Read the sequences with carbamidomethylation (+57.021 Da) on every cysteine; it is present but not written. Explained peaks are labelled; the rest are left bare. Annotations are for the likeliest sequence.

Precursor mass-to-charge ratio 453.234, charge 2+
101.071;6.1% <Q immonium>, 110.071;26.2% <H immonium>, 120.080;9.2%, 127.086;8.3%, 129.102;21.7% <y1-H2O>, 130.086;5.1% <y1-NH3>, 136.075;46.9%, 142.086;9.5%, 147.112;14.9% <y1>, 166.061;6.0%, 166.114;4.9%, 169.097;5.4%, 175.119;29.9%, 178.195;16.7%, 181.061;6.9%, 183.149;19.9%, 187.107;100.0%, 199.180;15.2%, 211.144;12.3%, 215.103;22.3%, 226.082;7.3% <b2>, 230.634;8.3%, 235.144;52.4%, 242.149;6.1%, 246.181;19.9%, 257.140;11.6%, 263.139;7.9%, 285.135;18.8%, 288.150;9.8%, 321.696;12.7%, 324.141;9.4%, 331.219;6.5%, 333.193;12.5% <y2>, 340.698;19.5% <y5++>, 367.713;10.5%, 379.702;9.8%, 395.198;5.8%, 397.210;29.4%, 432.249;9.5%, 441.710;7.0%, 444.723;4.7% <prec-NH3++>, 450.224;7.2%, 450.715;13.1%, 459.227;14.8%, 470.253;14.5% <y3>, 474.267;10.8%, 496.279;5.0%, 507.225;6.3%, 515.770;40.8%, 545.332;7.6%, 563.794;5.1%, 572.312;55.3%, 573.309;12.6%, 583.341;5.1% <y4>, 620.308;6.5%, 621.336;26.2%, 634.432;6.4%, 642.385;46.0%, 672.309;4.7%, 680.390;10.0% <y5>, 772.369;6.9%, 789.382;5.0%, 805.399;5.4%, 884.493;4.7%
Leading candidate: [-17.0265]-QNPIHWK
Estimated probability: 0.90
Other contenders: n/a
Modifications: cyclisation to pyroglutamate on the N-terminus
Calculated monoisotopic mass: 904.4555 Da
Intensity explained: 15%
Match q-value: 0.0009
Residues whose order the peaks leave open: Q1-N2

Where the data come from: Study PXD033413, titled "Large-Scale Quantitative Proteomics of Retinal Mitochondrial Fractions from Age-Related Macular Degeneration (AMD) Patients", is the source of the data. The sample was sourced from Homo sapiens. Sample details: material: retinal pigment epithelium, organelle-enriched fraction; clinical group: early AMD (Minnesota Grading System stage 2). Protein digestion was performed with trypsin. Instrument used: Orbitrap Fusion Lumos.